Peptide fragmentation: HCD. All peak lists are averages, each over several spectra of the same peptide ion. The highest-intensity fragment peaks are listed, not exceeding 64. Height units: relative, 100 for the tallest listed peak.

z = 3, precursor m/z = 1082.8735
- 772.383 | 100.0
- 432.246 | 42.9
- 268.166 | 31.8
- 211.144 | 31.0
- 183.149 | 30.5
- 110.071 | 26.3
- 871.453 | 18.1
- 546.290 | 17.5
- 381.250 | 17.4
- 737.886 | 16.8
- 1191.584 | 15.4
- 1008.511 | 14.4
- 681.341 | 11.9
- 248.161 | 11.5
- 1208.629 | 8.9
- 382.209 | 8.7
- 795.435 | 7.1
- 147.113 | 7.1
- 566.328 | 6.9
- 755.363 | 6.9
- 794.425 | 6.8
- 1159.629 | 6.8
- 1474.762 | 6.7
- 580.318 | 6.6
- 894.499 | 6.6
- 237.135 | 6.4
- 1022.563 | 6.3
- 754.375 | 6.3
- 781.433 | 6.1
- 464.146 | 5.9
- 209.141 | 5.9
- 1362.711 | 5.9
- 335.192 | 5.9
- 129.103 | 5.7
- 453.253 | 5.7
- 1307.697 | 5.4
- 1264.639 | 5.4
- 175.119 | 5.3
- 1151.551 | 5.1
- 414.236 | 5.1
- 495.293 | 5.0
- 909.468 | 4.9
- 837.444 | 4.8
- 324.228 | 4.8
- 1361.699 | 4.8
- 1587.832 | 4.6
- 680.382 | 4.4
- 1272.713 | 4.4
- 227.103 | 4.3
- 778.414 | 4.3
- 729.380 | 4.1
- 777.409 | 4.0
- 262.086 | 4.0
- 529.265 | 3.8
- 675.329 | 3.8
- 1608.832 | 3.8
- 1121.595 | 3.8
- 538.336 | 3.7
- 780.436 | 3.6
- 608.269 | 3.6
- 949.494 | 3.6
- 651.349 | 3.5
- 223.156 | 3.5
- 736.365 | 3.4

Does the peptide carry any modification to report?
Yes, the peptide carries oxidation on M15.

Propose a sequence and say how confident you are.
GNATQVQHLSDLLNM[Oxidation]SDVVSLHVPENPSTK
Assignment confidence: confident

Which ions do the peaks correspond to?
immonium H (110.071), y1-18 (129.103), y1 (147.113), int. HV-28 (209.141), int. PE (227.103), int. HV (237.135), y2 (248.161), int. NM[Oxidation] (262.086), y3 (335.192), y4-18 (414.236), y4 (432.246), int. NM[Oxidation]SD (464.146), y5-17 (529.265), y5 (546.290), y6 (675.329), y7-18 (754.375), y7-17 (755.363), y7 (772.383), y8 (871.453), b9 (949.494), y9 (1008.511), y10 (1121.595), b11 (1151.551), y11 (1208.629), b12 (1264.639), y12 (1307.697), y15 (1608.832)

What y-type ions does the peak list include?
y1, y2, y3, y4, y5, y6, y7, y8, y9, y10, y11, y12 and y15.

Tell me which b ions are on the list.
b9, b11 and b12.

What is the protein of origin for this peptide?
D-3-phosphoglycerate dehydrogenase (serA, P0A9T0), residues 189 to 218.

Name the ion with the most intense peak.
The signal at m/z 772.383 corresponds to y7, namely the last 7 residues (PENPSTK), charge 1+.